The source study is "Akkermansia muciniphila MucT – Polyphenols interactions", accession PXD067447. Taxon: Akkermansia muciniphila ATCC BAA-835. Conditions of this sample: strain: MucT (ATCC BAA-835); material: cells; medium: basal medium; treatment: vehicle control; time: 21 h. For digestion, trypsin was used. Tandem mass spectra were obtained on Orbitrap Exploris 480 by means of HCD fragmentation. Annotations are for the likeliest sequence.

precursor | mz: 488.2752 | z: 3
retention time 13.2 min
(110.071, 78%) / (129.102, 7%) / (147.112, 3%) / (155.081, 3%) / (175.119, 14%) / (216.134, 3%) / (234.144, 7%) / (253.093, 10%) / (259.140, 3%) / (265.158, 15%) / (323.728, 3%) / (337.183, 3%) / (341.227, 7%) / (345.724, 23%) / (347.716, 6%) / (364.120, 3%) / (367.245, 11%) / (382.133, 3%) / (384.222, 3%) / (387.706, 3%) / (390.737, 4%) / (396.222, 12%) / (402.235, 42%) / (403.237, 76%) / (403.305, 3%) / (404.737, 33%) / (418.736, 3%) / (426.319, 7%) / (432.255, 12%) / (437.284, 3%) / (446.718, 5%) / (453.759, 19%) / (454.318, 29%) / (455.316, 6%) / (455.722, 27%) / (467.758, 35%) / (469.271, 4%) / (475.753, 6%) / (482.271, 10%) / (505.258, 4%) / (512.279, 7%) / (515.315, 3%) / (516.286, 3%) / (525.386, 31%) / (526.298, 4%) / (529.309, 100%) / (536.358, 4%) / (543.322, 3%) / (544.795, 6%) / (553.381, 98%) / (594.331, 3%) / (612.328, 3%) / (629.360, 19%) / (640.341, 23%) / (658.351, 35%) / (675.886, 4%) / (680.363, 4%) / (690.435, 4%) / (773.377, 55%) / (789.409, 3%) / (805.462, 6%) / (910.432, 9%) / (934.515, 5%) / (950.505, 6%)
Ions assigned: 175.12 is y1 +R; 432.26 is y4 +GVT; 529.31 is y5 +P; 265.16 is y5^2; 658.35 is y6 +E; 773.38 is y7 +D; 910.43 is y8 +H; 455.72 is y8^2; 505.26 is y9^2 +V; 341.23 is b3 +RIA; 553.38 is b5 +IV; 690.44 is b6 +H; 345.72 is b6^2; 805.46 is b7 +D; 403.24 is b7^2; 934.52 is b8 +E; 467.76 is b8^2; 516.29 is b9^2 +P; 544.80 is b10^2 +G; 594.33 is b11^2 +V; 259.14 is y2-NH3; 512.28 is y5-NH3; 640.34 is y6-H2O; 446.72 is y8-H2O^2; 437.28 is b4-NH3; 536.36 is b5-NH3; 525.39 is a5; 482.27 is parent-H2O^3; 155.08 is int. PG; 253.09 is int. HD; 382.13 is int. HDE; 110.07 is imm H
Ranking:
* RIAIVHDEPGVTR [near certain, 99%]
PTMs: none | Calculated mass: 1461.8052 Da | Intensity explained: 73% | Cleavages seen: 10 of 12 | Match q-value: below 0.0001 | Organism: Akkermansia muciniphila | Precursor neutral mass: 1461.804 Da